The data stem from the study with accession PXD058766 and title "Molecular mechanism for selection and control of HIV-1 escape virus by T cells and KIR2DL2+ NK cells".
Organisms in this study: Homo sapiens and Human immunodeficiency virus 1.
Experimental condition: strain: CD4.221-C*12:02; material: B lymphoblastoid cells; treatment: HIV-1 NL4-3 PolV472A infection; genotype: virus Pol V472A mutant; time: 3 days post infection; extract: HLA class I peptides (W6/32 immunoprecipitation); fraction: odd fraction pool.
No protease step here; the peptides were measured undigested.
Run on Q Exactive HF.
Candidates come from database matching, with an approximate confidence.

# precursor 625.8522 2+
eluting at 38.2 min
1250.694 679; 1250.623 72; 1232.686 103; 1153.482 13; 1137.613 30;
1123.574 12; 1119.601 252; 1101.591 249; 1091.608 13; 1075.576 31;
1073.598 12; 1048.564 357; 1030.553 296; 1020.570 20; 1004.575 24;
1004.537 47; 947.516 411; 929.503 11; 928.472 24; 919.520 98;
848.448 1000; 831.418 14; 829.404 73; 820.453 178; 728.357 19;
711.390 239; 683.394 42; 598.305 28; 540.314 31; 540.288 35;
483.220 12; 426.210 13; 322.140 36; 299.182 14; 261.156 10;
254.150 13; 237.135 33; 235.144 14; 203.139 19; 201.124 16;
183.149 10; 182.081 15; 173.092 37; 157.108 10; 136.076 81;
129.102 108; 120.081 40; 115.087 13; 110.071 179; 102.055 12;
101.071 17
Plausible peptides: {"RAAGGQGLHVTAL": 0.99}
Modified residues: none
Molecular formula: C53H91N19O16
Mass error: +0.6 ppm
Bonds covered: 7 of 12
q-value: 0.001
Identified fragments: {"b9": 848.448, "precursor": 1250.694, "b10": 947.516, "b11": 1048.564, "b11-18": 1030.553, "b12": 1119.601, "b12-18": 1101.591, "b8": 711.390, "H immonium": 110.071, "a9": 820.453, "a10": 919.520, "a8": 683.394, "int. TA": 173.092, "int. HV": 237.135, "y5": 540.314, "b7": 598.305, "a11": 1020.570, "y2": 203.139, "Q immonium": 101.071, "int. VT": 201.124, "b9-17": 831.418, "b3": 299.182, "a12": 1091.608, "b10-18": 929.503}